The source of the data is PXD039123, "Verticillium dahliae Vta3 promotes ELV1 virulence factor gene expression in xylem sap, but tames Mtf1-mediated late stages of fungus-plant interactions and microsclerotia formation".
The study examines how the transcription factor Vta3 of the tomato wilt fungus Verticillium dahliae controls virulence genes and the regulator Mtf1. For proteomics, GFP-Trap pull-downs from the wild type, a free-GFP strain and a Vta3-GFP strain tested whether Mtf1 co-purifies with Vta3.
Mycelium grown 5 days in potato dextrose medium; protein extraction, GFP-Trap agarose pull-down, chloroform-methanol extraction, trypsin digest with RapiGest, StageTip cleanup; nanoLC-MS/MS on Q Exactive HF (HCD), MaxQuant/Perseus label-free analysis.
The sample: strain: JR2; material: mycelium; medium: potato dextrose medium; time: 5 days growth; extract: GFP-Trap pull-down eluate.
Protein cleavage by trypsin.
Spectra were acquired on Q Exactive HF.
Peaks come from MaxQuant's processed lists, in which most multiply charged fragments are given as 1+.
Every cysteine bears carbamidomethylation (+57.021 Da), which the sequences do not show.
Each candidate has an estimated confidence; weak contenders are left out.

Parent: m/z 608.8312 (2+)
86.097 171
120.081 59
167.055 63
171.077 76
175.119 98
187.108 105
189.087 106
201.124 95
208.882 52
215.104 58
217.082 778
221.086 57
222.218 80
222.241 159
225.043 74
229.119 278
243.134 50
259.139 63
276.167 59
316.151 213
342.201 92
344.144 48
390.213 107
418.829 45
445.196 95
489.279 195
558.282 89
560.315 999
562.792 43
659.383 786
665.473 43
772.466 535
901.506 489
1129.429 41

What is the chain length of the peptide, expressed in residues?
11 residues in total.

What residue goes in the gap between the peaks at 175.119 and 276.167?
Gap 101.048: threonine (T), residue mass 101.048.

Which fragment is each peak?
175.119: y1
276.167: y2
390.213: y3
489.279: y4
560.315: y5
659.383: y6
772.466: y7
901.506: y8
217.082: b2
316.151: b3
445.196: b4
558.282: b5
259.139: y2-NH3
189.087: a2
187.108: int(DV-CO)
201.124: int(VE-CO)
215.104: int(DV)
229.119: int(VE)
243.134: int(EL)
342.201: int(VEL)
344.144: int(DVE)
86.097: immonium L/I

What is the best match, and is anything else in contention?
1. TDVELVAVNTR, confident

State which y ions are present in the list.
y1, y2, y3, y4, y5, y6, y7 and y8.